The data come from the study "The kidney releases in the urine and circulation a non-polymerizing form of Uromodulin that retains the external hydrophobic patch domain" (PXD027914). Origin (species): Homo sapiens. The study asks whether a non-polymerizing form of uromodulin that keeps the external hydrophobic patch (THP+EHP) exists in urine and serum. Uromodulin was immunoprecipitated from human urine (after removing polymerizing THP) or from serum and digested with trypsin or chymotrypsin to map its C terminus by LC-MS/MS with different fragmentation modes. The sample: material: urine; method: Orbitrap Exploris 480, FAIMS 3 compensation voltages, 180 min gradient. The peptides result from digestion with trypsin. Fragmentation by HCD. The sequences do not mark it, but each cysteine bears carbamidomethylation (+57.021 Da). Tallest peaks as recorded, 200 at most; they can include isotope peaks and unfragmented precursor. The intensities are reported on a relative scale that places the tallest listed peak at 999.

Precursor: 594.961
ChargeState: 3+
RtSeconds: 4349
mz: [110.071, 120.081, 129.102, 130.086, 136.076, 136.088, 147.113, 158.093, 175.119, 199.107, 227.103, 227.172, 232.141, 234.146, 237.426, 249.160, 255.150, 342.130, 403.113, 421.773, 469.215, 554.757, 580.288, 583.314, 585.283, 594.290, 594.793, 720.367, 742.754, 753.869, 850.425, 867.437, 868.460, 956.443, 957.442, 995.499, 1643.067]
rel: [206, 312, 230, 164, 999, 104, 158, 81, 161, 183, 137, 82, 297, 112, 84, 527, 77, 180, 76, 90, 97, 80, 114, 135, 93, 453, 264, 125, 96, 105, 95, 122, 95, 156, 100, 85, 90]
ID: LYPEDGLQFHTTFSK
Certainty: secure
Mods: none
Calculated mass: 1781.8625 Da
Order not fixed by the main ion series: L1-Y2, P3-L7, T11-F13
Peaks accounted for:
- 147.113: y1 +K
- 234.146: y2 +S
- 583.314: y5 +TTF
- 720.367: y6 +H
- 867.437: y7 +F
- 995.499: y8 +Q
- 753.869: y13 2+
- 129.102: y1-H2O
- 130.086: y1-NH3
- 850.425: y7-NH3
- 249.160: a2
- 199.107: int(PE-CO)
- 227.103: int(PE)
- 342.130: int(PED)
- 110.071: imm H
- 120.081: imm F
- 136.076: imm Y